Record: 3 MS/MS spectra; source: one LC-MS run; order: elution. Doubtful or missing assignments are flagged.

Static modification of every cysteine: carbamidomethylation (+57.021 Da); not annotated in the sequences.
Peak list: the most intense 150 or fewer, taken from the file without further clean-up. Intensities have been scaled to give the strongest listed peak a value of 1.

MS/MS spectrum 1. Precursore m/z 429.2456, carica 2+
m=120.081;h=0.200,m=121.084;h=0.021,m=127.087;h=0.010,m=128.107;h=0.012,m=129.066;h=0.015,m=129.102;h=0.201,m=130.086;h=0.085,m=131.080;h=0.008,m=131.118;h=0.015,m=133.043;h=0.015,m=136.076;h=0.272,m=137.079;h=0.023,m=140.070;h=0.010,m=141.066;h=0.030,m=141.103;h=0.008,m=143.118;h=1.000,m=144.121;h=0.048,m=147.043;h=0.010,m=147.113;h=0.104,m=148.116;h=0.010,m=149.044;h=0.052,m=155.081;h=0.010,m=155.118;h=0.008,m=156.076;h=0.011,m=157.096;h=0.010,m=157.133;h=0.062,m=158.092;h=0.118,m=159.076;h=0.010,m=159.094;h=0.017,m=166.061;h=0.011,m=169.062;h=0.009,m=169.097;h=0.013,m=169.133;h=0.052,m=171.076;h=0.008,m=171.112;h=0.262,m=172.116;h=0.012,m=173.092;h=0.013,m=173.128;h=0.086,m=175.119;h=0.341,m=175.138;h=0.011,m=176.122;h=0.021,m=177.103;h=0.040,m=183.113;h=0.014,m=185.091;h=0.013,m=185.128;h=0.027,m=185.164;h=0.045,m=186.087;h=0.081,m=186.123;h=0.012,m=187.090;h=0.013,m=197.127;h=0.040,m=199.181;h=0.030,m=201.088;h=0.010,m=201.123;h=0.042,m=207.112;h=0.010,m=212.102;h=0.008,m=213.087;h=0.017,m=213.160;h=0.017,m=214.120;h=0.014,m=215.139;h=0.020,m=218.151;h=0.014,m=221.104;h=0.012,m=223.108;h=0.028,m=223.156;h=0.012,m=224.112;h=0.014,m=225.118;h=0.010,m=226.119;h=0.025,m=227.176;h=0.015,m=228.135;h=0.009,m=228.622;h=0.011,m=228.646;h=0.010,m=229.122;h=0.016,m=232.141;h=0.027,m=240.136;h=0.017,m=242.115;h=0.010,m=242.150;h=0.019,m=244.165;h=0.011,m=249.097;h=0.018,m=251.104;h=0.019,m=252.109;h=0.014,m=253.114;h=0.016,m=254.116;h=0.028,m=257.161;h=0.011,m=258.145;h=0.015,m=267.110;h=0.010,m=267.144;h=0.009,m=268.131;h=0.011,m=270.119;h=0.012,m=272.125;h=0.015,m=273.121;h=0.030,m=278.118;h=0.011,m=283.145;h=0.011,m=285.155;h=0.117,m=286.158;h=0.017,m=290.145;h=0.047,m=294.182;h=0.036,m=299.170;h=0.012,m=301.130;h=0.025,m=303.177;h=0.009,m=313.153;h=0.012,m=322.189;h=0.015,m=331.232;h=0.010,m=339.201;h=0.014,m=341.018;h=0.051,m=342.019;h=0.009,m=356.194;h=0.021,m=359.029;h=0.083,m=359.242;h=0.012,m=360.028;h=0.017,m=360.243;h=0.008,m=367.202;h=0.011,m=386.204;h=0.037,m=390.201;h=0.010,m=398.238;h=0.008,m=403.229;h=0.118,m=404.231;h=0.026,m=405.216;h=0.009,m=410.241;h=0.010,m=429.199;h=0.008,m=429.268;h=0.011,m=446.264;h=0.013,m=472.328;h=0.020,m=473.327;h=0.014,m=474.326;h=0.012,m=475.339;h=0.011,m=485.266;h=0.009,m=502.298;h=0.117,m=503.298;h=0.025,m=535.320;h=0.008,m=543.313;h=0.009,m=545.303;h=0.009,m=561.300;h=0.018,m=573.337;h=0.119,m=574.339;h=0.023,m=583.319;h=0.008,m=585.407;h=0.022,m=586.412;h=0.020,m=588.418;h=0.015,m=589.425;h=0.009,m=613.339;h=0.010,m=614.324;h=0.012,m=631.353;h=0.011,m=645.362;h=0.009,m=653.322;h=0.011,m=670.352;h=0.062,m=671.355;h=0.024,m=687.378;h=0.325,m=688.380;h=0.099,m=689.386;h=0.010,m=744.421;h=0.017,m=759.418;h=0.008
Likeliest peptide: AVNAVLDR
Confidence in the match: 95%
Other contenders: n/a
Precursor mass error: -0.0 ppm
Share of listed intensity explained: 54%
Ions assigned: 143.118: a(2), 144.121: a(2) M+1, 158.092: y(1)-NH3, 159.094: y(1)-NH3 M+1, 171.112: b(2), 172.116: b(2) M+1, 175.119: y(1), 176.122: y(1) M+1, 185.164: internal VL-CO, 186.087: internal NA, 186.123: internal VN-CO, 187.090: internal NA M+1, 213.160: internal VL, 214.120: internal VN, 257.161: a(3), 267.144: b(3)-H2O, 268.131: b(3)-NH3, 273.121: y(2)-NH3, 285.155: b(3), 286.158: b(3) M+1, 290.145: y(2), 356.194: b(4), 386.204: y(3)-NH3, 398.238: internal NAVL, 403.229: y(3), 404.231: y(3) M+1, 485.266: y(4)-NH3, 502.298: y(4), 503.298: y(4) M+1, 573.337: y(5), 574.339: y(5) M+1, 670.352: y(6)-NH3, 671.355: y(6)-NH3 M+1, 687.378: y(6), 688.380: y(6) M+1, 689.386: y(6) M+2

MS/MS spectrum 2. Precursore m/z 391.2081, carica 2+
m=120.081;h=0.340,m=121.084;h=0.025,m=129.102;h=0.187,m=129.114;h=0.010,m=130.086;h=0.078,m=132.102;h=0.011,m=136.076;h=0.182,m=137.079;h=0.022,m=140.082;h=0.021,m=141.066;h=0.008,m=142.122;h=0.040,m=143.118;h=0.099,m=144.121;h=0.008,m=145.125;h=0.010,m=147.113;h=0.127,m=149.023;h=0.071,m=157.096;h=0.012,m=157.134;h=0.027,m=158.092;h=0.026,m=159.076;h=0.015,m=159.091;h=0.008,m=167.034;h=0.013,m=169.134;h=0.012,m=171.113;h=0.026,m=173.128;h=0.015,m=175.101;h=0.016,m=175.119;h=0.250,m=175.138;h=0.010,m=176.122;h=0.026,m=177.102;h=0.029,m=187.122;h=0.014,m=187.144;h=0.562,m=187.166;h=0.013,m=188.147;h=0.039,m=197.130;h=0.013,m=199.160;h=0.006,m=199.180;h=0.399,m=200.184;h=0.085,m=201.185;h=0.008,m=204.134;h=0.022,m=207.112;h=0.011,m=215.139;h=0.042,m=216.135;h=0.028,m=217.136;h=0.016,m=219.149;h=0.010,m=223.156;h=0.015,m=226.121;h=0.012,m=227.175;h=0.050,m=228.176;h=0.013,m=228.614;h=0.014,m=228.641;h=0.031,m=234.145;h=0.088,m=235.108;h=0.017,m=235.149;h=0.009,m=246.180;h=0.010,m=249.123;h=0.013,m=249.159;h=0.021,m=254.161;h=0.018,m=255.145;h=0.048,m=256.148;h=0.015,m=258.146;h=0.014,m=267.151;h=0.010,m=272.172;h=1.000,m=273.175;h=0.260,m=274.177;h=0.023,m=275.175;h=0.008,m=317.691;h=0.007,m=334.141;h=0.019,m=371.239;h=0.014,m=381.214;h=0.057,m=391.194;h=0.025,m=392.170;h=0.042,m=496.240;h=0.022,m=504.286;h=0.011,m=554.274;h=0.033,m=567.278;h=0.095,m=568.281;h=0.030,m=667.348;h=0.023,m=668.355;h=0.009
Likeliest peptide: TIADFSK
Confidence in the match: 80%
Other contenders: n/a
Ions assigned: 120.081: F immonium, 121.084: F immonium M+1, 129.102: y(1)-H2O, 130.086: y(1)-NH3, 147.113: y(1), 187.144: a(2), 188.147: a(2) M+1, 197.130: b(2)-H2O, 215.139: b(2), 216.135: y(2)-H2O, 234.145: y(2), 235.149: y(2) M+1, 334.141: internal ADF, 381.214: y(3), 496.240: y(4), 567.278: y(5), 568.281: y(5) M+1

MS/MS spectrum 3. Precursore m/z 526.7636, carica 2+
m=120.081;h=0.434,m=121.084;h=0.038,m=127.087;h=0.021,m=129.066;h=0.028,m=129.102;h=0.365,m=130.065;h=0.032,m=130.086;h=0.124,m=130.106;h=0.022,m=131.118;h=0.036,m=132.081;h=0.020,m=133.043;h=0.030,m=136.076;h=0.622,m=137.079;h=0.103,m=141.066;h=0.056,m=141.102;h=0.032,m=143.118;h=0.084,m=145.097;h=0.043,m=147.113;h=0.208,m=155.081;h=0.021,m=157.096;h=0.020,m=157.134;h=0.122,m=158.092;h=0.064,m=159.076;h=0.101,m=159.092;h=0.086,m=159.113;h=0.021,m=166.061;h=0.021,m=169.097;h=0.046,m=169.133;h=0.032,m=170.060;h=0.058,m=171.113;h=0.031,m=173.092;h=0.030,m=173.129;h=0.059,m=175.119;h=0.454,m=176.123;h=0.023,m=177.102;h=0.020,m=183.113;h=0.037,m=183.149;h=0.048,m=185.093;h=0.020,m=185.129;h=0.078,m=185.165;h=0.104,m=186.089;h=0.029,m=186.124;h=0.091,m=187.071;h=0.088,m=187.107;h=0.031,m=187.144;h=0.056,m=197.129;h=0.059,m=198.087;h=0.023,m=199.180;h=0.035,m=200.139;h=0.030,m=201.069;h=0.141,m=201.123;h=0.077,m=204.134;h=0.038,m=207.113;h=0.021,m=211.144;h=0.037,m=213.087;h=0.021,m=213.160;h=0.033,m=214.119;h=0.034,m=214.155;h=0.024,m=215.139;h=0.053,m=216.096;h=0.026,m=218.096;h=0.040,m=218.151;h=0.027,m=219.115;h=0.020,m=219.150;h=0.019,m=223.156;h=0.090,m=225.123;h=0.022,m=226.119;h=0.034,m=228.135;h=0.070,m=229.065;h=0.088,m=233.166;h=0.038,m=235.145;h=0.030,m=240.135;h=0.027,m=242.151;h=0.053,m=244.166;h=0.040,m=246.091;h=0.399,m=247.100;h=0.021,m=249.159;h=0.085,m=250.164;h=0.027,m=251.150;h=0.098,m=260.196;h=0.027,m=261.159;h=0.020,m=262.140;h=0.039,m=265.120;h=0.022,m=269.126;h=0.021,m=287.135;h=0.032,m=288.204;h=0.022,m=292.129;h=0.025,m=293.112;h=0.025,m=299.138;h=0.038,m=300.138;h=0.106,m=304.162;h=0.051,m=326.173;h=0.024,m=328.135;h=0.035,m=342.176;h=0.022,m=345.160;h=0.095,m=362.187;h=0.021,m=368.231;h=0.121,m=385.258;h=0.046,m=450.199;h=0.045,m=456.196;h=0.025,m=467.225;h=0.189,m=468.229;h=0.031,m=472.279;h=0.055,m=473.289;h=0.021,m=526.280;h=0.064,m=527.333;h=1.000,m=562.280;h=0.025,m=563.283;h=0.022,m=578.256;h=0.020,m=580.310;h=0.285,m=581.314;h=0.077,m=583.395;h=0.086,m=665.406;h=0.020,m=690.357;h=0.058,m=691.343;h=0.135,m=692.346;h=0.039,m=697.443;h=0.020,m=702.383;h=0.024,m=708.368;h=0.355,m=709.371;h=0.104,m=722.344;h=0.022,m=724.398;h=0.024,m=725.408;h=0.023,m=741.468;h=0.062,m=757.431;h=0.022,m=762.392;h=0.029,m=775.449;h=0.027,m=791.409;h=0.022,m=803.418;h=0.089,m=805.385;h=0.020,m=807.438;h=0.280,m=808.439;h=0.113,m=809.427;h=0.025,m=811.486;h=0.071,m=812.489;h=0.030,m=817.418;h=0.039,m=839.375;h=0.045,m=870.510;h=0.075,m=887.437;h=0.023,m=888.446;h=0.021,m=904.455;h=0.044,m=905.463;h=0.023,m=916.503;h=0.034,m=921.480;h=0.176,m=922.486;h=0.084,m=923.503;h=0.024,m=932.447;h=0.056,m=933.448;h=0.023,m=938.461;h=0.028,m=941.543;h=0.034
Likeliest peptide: MNNLLEYR
Confidence in the match: 65%
Other contenders: MNNLLYER, 5%
Ions assigned (best match): 136.076: Y immonium, 137.079: Y immonium M+1, 158.092: y(1)-NH3, 175.119: y(1), 176.123: y(1) M+1, 218.096: a(2), 229.065: b(2)-NH3, 246.091: b(2), 342.176: internal NNL, 450.199: y(3)-NH3, 456.196: b(4)-NH3, 467.225: y(3), 468.229: y(3) M+1, 580.310: y(4), 581.314: y(4) M+1, 807.438: y(6), 808.439: y(6) M+1, 904.455: y(7)-NH3, 905.463: y(7)-NH3 M+1, 921.480: y(7), 922.486: y(7) M+1

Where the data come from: Enzymatic digestion was performed using trypsin. The peptide ions were fragmented by HCD; the mass spectrometer was Q Exactive HF.